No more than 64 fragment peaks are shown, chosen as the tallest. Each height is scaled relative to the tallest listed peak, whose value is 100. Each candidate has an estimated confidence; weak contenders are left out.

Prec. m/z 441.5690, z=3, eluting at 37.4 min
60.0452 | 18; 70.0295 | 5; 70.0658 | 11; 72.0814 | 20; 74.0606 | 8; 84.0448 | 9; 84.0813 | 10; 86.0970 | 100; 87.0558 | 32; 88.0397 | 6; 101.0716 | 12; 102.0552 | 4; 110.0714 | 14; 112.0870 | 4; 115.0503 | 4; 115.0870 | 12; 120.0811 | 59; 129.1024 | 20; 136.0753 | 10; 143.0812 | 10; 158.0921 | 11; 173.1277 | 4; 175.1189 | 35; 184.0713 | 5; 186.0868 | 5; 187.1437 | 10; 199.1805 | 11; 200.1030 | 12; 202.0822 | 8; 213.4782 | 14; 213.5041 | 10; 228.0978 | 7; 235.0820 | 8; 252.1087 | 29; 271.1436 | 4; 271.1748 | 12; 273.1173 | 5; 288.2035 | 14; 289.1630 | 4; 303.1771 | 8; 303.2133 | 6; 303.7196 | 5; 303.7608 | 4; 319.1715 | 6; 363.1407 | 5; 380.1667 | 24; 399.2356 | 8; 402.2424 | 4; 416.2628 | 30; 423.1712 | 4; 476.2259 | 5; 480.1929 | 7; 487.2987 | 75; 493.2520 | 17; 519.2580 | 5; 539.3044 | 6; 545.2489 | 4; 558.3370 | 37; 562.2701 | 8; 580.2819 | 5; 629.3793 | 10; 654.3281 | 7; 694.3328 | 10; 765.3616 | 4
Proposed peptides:
#1 NHQLSNAAAQIR - 99%
Modified residues: none
Mass error: +0.1 ppm
Explained intensity: 67%
Backbone bonds with an ion: 10 of 11
Species: Fructobacillus tropaeoli
Peak assignments:
- S immonium, 60.0452
- Q-NH3 immonium, 84.0448
- L/I immonium, 86.0970
- a1, 87.0558
- Q immonium, 101.0716
- H immonium, 110.0714
- R-NH3 immonium, 112.0870
- int(AA-CO), 115.0870
- int(AA), 143.0812
- y1-NH3, 158.0921
- y1, 175.1189
- int(SN-H2O), 184.0713
- int(NA), 186.0868
- int(AQ), 200.1030
- int(SN), 202.0822
- b2-NH3, 235.0820
- b2, 252.1087
- y2-NH3, 271.1748
- int(SNA), 273.1173
- y2, 288.2035
- b3-NH3, 363.1407
- b3, 380.1667
- y3-NH3, 399.2356
- y3, 416.2628
- b4-NH3, 476.2259
- y4, 487.2987
- b4, 493.2520
- y5, 558.3370
- b5-H2O, 562.2701
- b5, 580.2819
- y6, 629.3793
- b6, 694.3328
- b7, 765.3616

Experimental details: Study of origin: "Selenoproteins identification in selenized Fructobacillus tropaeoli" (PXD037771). Species of origin: Fructobacillus tropaeoli. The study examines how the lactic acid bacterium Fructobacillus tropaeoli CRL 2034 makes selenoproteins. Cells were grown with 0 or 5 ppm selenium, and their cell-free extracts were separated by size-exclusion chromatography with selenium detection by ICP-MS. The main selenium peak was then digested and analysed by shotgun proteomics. Cleaved with trypsin. Setup: Q Exactive HF, HCD.